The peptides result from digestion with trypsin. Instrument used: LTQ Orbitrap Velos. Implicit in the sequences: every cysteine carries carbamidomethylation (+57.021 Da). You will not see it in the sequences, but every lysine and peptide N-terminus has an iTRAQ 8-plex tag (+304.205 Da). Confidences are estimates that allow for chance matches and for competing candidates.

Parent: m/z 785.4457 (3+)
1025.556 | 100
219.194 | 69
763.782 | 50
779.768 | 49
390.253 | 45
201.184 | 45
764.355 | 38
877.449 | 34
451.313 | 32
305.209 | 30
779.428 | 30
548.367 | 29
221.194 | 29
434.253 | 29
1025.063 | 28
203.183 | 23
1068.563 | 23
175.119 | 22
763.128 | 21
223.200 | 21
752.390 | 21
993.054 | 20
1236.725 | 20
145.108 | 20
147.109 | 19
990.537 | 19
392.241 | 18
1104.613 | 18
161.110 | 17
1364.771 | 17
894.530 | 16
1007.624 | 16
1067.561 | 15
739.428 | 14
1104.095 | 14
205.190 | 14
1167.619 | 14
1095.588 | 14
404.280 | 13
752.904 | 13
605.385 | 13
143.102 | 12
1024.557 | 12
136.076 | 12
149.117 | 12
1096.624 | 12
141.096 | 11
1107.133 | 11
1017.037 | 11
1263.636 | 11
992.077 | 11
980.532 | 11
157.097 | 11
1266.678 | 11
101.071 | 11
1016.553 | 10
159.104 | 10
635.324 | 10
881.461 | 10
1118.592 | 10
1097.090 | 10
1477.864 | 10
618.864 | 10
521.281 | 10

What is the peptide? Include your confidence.
SENEILQTQLDTAKR
P(correct): 99%

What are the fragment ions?
m/z 101.071: Imm-Q
m/z 175.119: y1
m/z 305.209: cleaved tag
m/z 390.253: y4++
m/z 392.241: b1
m/z 521.281: b2
m/z 605.385: TAK internal
m/z 618.864: y8++
m/z 635.324: b3
m/z 739.428: y10++
m/z 764.355: b4
m/z 779.428: parent-H2O+++
m/z 779.768: parent-NH3+++
m/z 877.449: b5
m/z 894.530: y5
m/z 990.537: b6
m/z 1007.624: y6
m/z 1118.592: b7
m/z 1236.725: y8
m/z 1364.771: y9
m/z 1477.864: y10